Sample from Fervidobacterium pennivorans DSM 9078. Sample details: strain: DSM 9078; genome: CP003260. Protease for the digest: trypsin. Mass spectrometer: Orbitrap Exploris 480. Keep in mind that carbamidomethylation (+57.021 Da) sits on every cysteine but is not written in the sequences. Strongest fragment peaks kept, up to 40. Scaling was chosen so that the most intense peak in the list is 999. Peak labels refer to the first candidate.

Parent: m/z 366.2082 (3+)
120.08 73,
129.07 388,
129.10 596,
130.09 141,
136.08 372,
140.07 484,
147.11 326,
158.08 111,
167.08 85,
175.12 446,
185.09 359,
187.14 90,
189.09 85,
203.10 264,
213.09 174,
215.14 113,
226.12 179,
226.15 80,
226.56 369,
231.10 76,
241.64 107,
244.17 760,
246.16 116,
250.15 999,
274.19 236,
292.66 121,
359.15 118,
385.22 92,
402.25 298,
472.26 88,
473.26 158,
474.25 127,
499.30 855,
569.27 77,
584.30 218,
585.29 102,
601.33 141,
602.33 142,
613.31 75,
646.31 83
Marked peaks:
y1 175.12
y2 246.16
y5 613.31
Proposed peptides:
  KEIIETHAR (confidence 0.35)
  anything else (confidence 0.65)
Observed mass: 1095.603 Da